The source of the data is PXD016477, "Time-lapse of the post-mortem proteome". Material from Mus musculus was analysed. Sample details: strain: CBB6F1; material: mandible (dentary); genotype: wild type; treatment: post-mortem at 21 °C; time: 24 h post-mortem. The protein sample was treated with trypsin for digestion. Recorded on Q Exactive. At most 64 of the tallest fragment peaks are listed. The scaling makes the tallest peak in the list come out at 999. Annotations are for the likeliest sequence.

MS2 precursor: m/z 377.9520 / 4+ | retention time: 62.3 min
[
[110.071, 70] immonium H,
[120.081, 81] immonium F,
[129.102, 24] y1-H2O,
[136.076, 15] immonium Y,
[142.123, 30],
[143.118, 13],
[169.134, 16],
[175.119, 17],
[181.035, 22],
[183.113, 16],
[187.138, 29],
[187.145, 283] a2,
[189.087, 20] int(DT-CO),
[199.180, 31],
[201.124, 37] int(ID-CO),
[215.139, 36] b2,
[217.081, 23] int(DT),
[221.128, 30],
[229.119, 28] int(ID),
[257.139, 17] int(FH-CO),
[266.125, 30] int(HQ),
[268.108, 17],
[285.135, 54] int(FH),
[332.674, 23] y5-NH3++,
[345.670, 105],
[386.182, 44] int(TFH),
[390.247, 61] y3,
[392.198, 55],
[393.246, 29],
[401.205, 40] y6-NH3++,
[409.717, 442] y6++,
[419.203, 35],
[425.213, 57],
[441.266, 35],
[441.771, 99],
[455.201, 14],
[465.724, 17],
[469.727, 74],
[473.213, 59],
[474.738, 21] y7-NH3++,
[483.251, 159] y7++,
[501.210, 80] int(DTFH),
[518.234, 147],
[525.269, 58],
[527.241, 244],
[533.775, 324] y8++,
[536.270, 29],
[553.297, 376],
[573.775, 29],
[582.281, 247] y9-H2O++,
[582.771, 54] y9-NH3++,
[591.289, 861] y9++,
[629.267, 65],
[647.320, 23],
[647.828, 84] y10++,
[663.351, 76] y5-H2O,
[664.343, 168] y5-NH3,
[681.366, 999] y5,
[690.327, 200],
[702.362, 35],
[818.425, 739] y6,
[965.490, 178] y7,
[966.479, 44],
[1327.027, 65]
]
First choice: TIIDTFHQYSRK
Certainty: 0.99
Modifications: none
Calculated monoisotopic mass: 1507.7783 Da
Protein's organism: Mus musculus
Precursor neutral mass: 1507.779 Da
Order not shown by the fragments: T1-I2, Q8-Y9, S10-K12